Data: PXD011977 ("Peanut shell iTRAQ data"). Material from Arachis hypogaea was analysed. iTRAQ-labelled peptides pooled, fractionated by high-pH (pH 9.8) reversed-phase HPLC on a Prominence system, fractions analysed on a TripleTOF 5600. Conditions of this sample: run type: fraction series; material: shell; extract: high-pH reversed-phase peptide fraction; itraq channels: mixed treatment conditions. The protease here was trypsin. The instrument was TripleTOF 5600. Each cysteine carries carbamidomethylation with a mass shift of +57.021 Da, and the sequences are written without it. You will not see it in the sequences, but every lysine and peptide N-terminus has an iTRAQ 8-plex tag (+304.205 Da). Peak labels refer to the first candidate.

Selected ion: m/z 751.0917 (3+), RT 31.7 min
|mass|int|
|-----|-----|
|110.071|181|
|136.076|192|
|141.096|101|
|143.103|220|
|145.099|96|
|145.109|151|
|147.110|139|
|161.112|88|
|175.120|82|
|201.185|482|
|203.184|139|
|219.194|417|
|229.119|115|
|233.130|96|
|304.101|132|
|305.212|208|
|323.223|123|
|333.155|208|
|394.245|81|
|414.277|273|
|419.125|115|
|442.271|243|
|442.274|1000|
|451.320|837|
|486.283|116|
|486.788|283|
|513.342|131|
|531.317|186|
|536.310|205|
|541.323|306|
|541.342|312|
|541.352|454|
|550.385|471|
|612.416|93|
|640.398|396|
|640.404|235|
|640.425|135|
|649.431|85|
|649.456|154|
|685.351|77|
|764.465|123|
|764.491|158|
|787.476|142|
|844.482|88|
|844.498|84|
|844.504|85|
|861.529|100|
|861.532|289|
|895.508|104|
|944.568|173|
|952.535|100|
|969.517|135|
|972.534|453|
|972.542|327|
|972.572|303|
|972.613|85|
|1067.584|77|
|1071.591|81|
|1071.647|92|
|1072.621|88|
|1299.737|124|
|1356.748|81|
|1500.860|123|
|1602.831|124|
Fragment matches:
y1 +K	451.320
y2 +V	550.385
y3 +V	649.456
y4 +D	764.491
y5 +M	895.508
y6 +G	952.535
y7 +D	1067.584
b1 +H	442.271
b2 +V	541.342
b3 +V	640.404
b4 +F	787.476
b4^2	394.245
b5 +G	844.498
b6 +Q	972.572
b6^2	486.788
b7^2 +V	536.310
b9 +ID	1299.737
b10 +G	1356.748
b12 +MD	1602.831
a1	414.277
a2	513.342
a3	612.416
a6	944.568
FGQ internal	333.155
DGMD internal	419.125
immonium H	110.071
cleaved tag	305.212
Assignment: HVVFGQVIDGMDVVK
Certainty: fairly confident
Alternatives: HVVFGQVVEGMDVVK (doubtful)
More than one sequence is compatible with the scan.
Elemental formula: C88[13C]14H167N25[15N]2O27S; Calculated mass: 2250.2656 Da; Mass error: -5.5 ppm; Matched intensity: 43%; Backbone bonds with an ion: 14 of 14